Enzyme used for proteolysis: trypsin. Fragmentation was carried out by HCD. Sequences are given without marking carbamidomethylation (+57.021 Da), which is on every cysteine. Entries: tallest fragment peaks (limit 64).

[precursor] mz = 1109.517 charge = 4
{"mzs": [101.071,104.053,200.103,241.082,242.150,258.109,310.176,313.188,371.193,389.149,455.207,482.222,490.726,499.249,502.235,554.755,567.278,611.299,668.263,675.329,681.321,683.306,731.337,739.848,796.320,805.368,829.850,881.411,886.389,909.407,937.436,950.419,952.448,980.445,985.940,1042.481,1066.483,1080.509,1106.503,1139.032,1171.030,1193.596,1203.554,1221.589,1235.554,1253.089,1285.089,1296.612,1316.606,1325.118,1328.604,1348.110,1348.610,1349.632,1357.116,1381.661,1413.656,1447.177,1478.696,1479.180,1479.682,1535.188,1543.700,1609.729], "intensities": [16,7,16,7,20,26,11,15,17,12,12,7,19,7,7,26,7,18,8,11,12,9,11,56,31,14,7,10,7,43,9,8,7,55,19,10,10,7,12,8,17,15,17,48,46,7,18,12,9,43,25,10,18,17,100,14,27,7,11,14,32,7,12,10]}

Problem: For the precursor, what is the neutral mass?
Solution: From (m/z − 1.00728) × 4 we get 4434.039 Da.

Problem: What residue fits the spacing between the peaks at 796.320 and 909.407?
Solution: Between the peaks lies a gap of 113.087, matching leucine or isoleucine (L/I), for which the residue mass is 113.084.

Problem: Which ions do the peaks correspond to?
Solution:
y2 +YK 310.176
y4 +QE 567.278
y5 +N 681.321
y7 +QQ 937.436
y8 +E 1066.483
y12^2 829.850
y13^2 +L 886.389
y14^2 +Q 950.419
y15^2 +A 985.940
y16^2 +L 1042.481
y17^2 +Q 1106.503
y18^2 +E 1171.030
y19^2 +E 1235.554
y20^2 +V 1285.089
y21^2 +S 1328.604
y22^2 +G 1357.116
y23^2 +I 1413.656
y24^2 +M 1479.180
y25^2 +E 1543.700
b5 668.263
b6 +Q 796.320
b7 +L 909.407
b7^2 455.207
b8 +A 980.445
b8^2 490.726
b9^2 +Q 554.755
b10 +I 1221.589
b10^2 611.299
b11^2 +Q 675.329
b12 +E 1478.696
b12^2 739.848
b13 +M 1609.729
b13^2 805.368
y18-CH4SO^2 1139.032
y19-CH4SO^2 1203.554
y20-CH4SO^2 1253.089
y21-CH4SO^2 1296.612
y22-CH4SO^2 1325.118
y22-H2O^2 1348.110
y22-NH3^2 1348.610
y23-CH4SO^2 1381.661
y24-CH4SO^2 1447.177
y25-NH3^2 1535.188
b12-NH3^2 731.337
b15-H2O^2 881.411
a8 952.448
a10 1193.596
internal-AQ 200.103
internal-QL 242.150
internal-QE 258.109
internal-QLA 313.188
internal-IQE 371.193
internal-QEM 389.149
internal-QIQE 499.249
internal-IQEM 502.235
imm(Q) 101.071
imm(M) 104.053
y24^2 13C 1479.682

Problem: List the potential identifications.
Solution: GRYCMQLAQIQEMIGSVEEQLAQLRCEM(ox)EQQNQEYK
Estimated confidence: confident, 99%

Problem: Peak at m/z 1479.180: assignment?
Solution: m/z 1479.180 is due to y24^2, that is, the last 24 residues (MIGSVEEQLAQLRCEMEQQNQEYK), charge 2+.

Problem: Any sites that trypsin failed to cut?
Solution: Yes: after R2 and R25 (2 in all).

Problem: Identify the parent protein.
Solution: Keratin, type I cytoskeletal 14 (KRT14, P02533), residues 364 to 399.

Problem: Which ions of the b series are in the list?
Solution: b5, b6, b7, b8, b9, b10, b11, b12 and b13.